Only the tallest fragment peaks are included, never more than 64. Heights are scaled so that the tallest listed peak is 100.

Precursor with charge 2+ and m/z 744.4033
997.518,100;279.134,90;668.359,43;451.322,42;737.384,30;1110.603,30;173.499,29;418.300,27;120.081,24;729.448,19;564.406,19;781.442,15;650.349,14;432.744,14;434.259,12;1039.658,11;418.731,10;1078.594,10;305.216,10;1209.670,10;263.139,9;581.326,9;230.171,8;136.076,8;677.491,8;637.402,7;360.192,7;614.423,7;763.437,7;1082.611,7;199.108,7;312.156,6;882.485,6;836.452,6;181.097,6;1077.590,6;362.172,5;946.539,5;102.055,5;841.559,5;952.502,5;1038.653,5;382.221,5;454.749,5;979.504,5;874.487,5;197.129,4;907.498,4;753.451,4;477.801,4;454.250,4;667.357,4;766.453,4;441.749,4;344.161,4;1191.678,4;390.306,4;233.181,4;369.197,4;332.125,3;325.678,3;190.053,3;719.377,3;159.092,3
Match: [TMTpro]-EFSITDLVPY
Assignment confidence: firm, 99%
Alternatives: none
Precursor mass error: +2.7 ppm; Backbone bonds with an ion: 8 of 9; Precursor neutral mass: 1486.792 Da; Order not shown by the fragments: P9-Y10
What each peak is:
102.055	immonium E
120.081	immonium F
136.076	immonium Y
197.129	internal-VP
279.134	y2
305.216	intact tag
360.192	y3-H2O
434.259	b1
581.326	b2
650.349	b3-H2O
668.359	b3
753.451	a4
763.437	b4-H2O
781.442	b4
882.485	b5
979.504	b6-H2O
997.518	b6
1082.611	a7
1110.603	b7
1209.670	b8

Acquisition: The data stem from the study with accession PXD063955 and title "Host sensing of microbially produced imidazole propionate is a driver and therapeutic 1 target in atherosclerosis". Source species: Mus musculus. Proteolysis: trypsin. MS instrument: Orbitrap Fusion | fragmentation: HCD.